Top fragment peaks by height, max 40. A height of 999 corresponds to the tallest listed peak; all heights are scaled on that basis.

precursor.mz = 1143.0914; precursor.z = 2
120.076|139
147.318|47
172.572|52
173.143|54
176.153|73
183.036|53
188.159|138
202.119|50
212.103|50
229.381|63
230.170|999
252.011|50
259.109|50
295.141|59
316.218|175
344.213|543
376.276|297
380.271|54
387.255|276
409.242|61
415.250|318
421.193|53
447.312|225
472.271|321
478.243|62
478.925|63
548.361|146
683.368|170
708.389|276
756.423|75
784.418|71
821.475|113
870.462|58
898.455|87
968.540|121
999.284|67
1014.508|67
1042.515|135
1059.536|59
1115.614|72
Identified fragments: 376.276 y1 +K(tmt), 447.312 y2 +A, 548.361 y3 +T, 708.389 y4 +C(cam), 821.475 y5 +I, 968.540 y6 +F, 1115.614 y7 +F, 344.213 b1 +(tmt)-N, 415.250 b2 +A, 472.271 b3 +G, 683.368 b5 +PN, 784.418 b6 +T, 898.455 b7 +N, 1042.515 b9 +GS, 316.218 a1, 387.255 a2, 756.423 a6, 870.462 a7, 212.103 int(PN), 295.141 int(FF), 421.193 int(FIC(cam)), 230.170 whole tag
Rank 1: (tmt)-NAGPNTNGSQFFIC(cam)TAK(tmt)
ID confidence: 0.99
PTMs: a TMT 6/10/11-plex tag on the N-terminus, carbamidomethylation on C14 and a TMT 6/10/11-plex tag on K17; Molecular formula: C94[13C]8H159N25[15N]2O30S; Monoisotopic mass: 2284.1676 Da; Error: +0.3 ppm; Bond coverage: 14 of 16; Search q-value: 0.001; Observed mass: 2284.168 Da; Specificity: one end was not made by the enzyme

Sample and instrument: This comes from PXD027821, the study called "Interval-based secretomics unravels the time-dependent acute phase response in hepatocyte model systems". Organism(s): Homo sapiens. Secretomes dried, processed by SP3, digested with trypsin/LysC, TMT-labelled, pooled, high-pH reversed-phase fractionated into 8 fractions; nanoLC C18 50 cm, DDA on Q Exactive Plus or Orbitrap Fusion Lumos. Recorded for this sample: material: secretome (cell culture supernatant). Peptides were generated by digestion with trypsin.